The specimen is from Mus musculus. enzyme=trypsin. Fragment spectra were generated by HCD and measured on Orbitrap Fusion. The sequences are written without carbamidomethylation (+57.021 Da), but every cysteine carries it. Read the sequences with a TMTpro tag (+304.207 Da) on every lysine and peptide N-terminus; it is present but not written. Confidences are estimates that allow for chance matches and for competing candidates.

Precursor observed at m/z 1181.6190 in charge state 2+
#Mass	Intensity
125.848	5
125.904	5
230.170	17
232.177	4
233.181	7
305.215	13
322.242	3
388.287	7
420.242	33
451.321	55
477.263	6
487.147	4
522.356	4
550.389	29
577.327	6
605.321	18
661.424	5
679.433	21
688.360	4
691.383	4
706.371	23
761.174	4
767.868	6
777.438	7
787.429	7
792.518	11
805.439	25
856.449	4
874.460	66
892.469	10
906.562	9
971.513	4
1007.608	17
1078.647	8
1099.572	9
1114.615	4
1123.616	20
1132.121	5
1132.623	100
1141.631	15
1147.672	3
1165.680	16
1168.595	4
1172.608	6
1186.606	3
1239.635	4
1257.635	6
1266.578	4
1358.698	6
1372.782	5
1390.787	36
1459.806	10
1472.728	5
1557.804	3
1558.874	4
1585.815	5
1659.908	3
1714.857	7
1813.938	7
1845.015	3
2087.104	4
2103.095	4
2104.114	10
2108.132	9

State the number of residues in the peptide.
16 amino acid residues.

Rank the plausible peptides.
1. DGQTVS[+79.9663]PQSATNLEVK [99%]

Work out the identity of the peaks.
305.215 whole tag; 420.242 b1; 451.321 y1; 477.263 b2; 550.389 y2; 577.327 a3; 605.321 b3; 661.424 y3-H2O; 679.433 y3; 688.360 b4-H2O; 706.371 b4; 777.438 a5; 787.429 b5-H2O; 792.518 y4; 805.439 b5; 874.460 b6-H3PO4; 906.562 y5; 971.513 b7-H3PO4; 1007.608 y6; 1078.647 y7; 1099.572 b8-H3PO4; 1132.623 prec-H3PO4 2+; 1147.672 y8-H2O; 1165.680 y8; 1172.608 prec-H2O 2+; 1186.606 b9-H3PO4; 1257.635 b10-H3PO4; 1266.578 b9-H2O; 1358.698 b11-H3PO4; 1372.782 y10-H2O; 1390.787 y10; 1459.806 y11-H3PO4; 1472.728 b12-H3PO4; 1558.874 y12-H3PO4; 1585.815 b13-H3PO4; 1714.857 b14-H3PO4; 1813.938 b15-H3PO4; 1845.015 y15-H3PO4

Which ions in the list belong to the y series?
y1, y2, y3, y4, y5, y6, y7, y8 and y10.

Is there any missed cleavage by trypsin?
Missed sites: 0.

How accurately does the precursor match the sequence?
That is an error of +6.8 ppm, since the calculated m/z is 1181.6110.

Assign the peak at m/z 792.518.
m/z 792.518, ion y4, the last 4 residues (LEVK), charge 1+.